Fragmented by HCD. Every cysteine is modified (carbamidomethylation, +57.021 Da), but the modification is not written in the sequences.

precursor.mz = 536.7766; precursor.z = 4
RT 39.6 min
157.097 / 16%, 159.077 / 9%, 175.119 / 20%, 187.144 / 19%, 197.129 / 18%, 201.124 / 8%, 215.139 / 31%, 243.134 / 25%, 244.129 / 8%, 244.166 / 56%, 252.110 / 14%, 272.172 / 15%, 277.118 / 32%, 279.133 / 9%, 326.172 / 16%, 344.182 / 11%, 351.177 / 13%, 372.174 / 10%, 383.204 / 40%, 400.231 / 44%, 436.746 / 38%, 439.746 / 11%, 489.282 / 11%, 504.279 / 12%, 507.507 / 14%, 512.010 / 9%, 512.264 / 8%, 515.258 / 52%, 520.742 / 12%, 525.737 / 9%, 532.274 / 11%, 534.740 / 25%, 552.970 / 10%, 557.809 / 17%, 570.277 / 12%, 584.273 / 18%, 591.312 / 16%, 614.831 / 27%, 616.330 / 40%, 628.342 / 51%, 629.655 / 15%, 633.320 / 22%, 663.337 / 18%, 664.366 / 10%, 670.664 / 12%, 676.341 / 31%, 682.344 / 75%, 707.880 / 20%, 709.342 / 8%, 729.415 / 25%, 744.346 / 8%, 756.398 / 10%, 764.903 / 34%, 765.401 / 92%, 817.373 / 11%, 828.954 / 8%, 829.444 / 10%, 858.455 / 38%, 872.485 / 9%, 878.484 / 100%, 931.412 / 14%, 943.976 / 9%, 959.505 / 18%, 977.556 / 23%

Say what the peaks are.
| m/z | ion |
|---|---|
| 157.097 | b2 |
| 159.077 | int GT |
| 175.119 | y1 |
| 244.129 | int DK |
| 252.110 | int NH |
| 272.172 | y2 |
| 351.177 | int VNH |
| 383.204 | y6^2 |
| 400.231 | y3 |
| 439.746 | y7^2 |
| 489.282 | y8^2 |
| 512.010 | y18^4 |
| 512.264 | y18^4+i |
| 515.258 | y4 |
| 532.274 | parent-H2O^4 |
| 552.970 | y14^3 |
| 557.809 | y9^2 |
| 584.273 | b11^2 |
| 591.312 | y15^3 |
| 614.831 | y10^2 |
| 628.342 | y5 |
| 629.655 | y16^3 |
| 663.337 | y17^3 |
| 664.366 | y11^2 |
| 682.344 | y18^3 |
| 707.880 | y12^2 |
| 764.903 | y13^2 |
| 765.401 | y6 |
| 817.373 | b8 |
| 828.954 | y14^2 |
| 878.484 | y7 |
| 943.976 | y16^2 |
| 977.556 | y8 |

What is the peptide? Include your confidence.
VGTDDKNSVNHVIHIDQPR, 99%